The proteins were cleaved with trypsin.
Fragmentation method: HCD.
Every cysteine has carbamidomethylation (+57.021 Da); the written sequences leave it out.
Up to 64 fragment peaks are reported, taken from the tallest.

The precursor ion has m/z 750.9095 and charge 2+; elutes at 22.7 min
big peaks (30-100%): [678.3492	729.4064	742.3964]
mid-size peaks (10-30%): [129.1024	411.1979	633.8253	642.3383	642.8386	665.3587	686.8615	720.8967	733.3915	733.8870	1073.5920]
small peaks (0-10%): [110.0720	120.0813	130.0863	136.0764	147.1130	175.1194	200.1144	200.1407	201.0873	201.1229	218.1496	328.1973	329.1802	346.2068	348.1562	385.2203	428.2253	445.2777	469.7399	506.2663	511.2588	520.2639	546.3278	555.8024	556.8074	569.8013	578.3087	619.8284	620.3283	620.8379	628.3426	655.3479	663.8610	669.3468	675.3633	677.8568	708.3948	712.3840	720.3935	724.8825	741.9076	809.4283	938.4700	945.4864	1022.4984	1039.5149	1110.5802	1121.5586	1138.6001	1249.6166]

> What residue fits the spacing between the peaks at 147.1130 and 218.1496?
Peak-to-peak difference 71.0366; matches alanine (A), residue mass 71.0371.

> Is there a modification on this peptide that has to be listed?
Yes, report carbamylation on the N-terminus.

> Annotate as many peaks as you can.
y1 +K: 147.1130
y2 +A: 218.1496
y3 +Q: 346.2068
y4 +V: 445.2777
y5 +T: 546.3278
y6 +E: 675.3633
y9 +RLE: 1073.5920
b1 +[+43.0058]-R: 200.1144
b3 +LD: 428.2253
b9^2: 578.3087
b10^2 +Q: 642.3383
b11^2 +A: 677.8568
y1-H2O: 129.1024
y1-NH3: 130.0863
y2-H2O: 200.1407
y2-NH3: 201.1229
y3-H2O: 328.1973
y3-NH3: 329.1802
y11-NH3^2: 642.8386
b3-NH3: 411.1979
b6-NH3: 809.4283
b7-NH3: 938.4700
b7-NH3^2: 469.7399
b8-NH3: 1039.5149
b8-NH3^2: 520.2639
b9-NH3^2: 569.8013
b10-NH3^2: 633.8253
b11-NH3^2: 669.3468
precursor-H2O^2: 741.9076
precursor-NH3^2: 742.3964
internal-LDR: 385.2203

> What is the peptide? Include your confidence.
{"[+43.0058]-RLDRLEETVQAK": 0.99}

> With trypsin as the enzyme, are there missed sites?
The count is 2, after R1 and R4.

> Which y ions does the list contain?
y1, y2, y3, y4, y5, y6 and y9.

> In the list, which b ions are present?
b1, b3, b9, b10 and b11.